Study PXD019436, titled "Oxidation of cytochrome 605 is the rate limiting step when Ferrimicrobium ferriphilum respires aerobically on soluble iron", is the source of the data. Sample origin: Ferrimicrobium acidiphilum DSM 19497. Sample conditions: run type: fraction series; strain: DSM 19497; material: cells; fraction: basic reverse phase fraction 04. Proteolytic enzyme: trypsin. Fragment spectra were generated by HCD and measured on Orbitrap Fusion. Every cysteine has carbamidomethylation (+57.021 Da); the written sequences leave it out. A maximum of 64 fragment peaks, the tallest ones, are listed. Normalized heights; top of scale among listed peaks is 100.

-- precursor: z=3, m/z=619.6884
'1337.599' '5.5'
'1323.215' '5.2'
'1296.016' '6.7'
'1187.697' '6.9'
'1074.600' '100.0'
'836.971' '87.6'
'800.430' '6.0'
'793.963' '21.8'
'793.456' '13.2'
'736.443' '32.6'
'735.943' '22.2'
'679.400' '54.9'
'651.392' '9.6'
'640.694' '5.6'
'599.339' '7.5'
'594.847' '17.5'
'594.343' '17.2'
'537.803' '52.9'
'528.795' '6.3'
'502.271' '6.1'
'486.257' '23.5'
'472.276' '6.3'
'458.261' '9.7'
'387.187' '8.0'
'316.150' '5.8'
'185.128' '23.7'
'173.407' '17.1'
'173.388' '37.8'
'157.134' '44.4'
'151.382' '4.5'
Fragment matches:
157.134	a2
185.128	b2
316.150	internal-LSD
387.187	b4
502.271	y4-H2O
528.795	y9-H2O 2+
537.803	y9 2+
594.343	y10 2+
594.847	y10 2+ 13C
679.400	y12 2+
735.943	y13 2+
736.443	y13 2+ 13C
793.456	y14 2+
793.963	y14 2+ 13C
836.971	y15 2+
1074.600	y9
1187.697	y10
Putative peptide: ALSDLGLIPSTLREPFK (0.90)
Modifications: none; Calculated mass: 1856.0407 Da; Explained intensity: 78%